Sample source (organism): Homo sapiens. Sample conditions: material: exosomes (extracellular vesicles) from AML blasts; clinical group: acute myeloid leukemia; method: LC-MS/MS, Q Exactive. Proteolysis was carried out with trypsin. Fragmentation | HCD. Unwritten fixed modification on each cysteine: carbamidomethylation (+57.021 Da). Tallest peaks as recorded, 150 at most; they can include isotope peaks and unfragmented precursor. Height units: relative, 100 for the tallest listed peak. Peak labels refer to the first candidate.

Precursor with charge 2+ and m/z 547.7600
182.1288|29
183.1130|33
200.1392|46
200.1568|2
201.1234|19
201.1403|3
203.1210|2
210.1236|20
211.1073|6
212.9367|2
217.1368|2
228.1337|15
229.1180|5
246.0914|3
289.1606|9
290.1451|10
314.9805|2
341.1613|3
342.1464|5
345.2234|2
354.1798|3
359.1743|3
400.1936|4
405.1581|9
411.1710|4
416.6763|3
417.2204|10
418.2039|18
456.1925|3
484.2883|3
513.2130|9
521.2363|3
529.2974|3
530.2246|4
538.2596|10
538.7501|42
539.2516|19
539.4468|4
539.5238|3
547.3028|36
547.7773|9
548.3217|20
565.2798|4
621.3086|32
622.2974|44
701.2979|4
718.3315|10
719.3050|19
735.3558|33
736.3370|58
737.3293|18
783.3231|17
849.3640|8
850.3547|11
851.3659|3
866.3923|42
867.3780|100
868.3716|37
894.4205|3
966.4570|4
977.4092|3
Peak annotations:
y2 +NR: 289.1606
y3 +Q(deam): 418.2039
y4 +F: 565.2798
y5 +G: 622.2974
y6 +N: 736.3370
y7 +M: 867.3780
y8 +V: 966.4570
b2 +QV: 228.1337
b3 +M: 359.1743
y3-H2O: 400.1936
y6-NH3: 719.3050
y7-NH3: 850.3547
b2-H2O: 210.1236
b2-NH3: 211.1073
b3-H2O: 341.1613
b3-NH3: 342.1464
b4-NH3: 456.1925
b5-NH3: 513.2130
a2: 200.1392
precursor-H2O++: 538.7501
int. MN: 246.0914
a2 13C: 201.1403
precursor-H2O++ 13C: 539.2516
Plausible peptides:
#1 QVMNGFQ(deam)NR: 50%
#2 QVMNGFQN(deam)R: 45%
Source protein: Procathepsin L (CTSL, P07711)
Residues: 90-98
Observed mass: 1093.505 Da